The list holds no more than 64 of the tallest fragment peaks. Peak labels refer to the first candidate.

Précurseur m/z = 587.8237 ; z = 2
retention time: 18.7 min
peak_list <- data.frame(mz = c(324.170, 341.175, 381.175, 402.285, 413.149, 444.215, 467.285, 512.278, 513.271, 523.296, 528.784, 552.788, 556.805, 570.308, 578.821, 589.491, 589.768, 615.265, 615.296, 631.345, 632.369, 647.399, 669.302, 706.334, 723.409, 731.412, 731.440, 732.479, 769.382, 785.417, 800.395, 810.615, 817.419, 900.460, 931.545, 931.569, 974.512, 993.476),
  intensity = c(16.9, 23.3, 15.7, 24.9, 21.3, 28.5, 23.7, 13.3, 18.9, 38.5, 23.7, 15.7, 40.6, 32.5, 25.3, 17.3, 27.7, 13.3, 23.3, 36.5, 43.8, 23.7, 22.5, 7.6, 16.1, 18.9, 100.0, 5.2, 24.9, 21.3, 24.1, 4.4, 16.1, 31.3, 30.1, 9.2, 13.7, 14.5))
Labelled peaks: 402.285 y3, 632.369 y5, 731.440 y6, 931.569 y8, 523.296 y9^2, 444.215 b4, 578.821 p-H2O^2
Proposed peptides:
1. ENSIVTEVRK (0.98)
Chemical formula: C49H87N15O18
Error: -2.1 ppm
Matched intensity: 30%
Cleavages seen: 5 of 9
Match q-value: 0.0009
Protein: Chromosome segregation protein (SAMN05444388_105335, A0A1M5PDV7)
Position in protein: 625-634
Residues the ladder does not order: S3-I4, T6-E7, V8-K10

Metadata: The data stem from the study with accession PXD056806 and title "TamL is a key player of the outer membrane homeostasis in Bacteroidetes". The sample was prepared from Flavobacterium johnsoniae. Experimental condition: medium: CYE medium. enzyme=trypsin. The instrument was timsTOF Pro.